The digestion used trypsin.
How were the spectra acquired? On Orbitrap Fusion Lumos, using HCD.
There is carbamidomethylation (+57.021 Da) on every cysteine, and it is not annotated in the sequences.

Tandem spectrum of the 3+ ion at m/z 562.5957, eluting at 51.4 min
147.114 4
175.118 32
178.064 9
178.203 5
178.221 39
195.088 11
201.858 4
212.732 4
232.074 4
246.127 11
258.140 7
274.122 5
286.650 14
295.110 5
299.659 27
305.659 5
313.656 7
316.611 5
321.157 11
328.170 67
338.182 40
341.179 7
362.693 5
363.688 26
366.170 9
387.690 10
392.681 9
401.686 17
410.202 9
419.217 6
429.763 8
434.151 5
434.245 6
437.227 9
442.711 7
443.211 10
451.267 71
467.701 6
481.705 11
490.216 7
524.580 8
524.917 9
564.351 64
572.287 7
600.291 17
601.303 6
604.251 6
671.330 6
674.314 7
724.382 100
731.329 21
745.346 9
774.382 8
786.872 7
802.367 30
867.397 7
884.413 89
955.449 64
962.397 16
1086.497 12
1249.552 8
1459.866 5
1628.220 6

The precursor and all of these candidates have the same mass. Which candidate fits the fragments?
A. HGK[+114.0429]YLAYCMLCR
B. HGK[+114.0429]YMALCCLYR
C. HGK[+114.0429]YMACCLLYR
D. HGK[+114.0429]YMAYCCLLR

Best fit: C
Matched b and y ions per candidate: 6 for A, 15 for B, 20 for C and 13 for D.

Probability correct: 0.99
Identified fragments: y5 at 724.382 | y6 at 884.413 | y3 at 451.267 | y4 at 564.351 | y7 at 955.449 | y2 at 338.182 | y1 at 175.118 | b6 at 802.367 | b5 at 731.329 | b4 at 600.291 | b6²⁺ at 401.686 | b7 at 962.397 | y8 at 1086.497 | internal CL-CO at 246.127 | b7²⁺ at 481.705 | b2 at 195.088 | y2-NH3 at 321.157 | b6-H2O²⁺ at 392.681 | b5²⁺ at 366.170 | b3 at 437.227 | y9 at 1249.552 | y6²⁺ at 442.711 | b3-H2O at 419.217 | y3-NH3 at 434.245 | internal CL at 274.122 | internal CCL at 434.151 | internal YM at 295.110 | y5²⁺ at 362.693 | internal AC at 232.074